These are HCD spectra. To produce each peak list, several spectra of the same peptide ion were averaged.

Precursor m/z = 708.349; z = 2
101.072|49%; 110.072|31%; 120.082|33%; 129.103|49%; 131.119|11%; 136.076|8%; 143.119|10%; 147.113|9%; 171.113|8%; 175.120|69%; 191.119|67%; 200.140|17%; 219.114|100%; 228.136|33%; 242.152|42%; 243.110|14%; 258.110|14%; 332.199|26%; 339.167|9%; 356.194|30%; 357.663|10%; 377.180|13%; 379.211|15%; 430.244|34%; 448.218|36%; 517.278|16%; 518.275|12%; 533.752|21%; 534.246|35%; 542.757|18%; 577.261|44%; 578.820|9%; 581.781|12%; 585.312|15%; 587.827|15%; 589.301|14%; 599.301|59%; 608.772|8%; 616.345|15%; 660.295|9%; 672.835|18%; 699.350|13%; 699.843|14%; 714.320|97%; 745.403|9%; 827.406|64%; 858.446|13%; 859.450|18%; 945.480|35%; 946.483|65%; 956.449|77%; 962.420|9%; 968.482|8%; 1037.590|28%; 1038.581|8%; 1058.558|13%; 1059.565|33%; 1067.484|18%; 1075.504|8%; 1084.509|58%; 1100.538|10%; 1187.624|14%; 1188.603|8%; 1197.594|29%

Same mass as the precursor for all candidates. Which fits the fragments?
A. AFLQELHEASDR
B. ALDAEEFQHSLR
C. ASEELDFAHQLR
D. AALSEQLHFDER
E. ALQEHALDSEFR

The answer is A, AFLQELHEASDR.

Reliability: near certain, 99%
Fragment matches: Imm-Q = 101.072; Imm-H = 110.072; Imm-F = 120.082; y1 = 175.120; a2 = 191.119; b2 = 219.114; int. LQ = 242.152; int. QE = 258.110; b3 = 332.199; y6^2 = 357.663; y3 = 377.180; y4 = 448.218; y9-H2O^2 = 533.752; y9-NH3^2 = 534.246; y9^2 = 542.757; y5 = 577.261; b5 = 589.301; y10^2 = 599.301; y11^2 = 672.835; parent-H2O^2 = 699.350; parent-NH3^2 = 699.843; y6 = 714.320; y7 = 827.406; y8 = 956.449; b8 = 968.482; y9-NH3 = 1067.484; y9 = 1084.509; y10 = 1197.594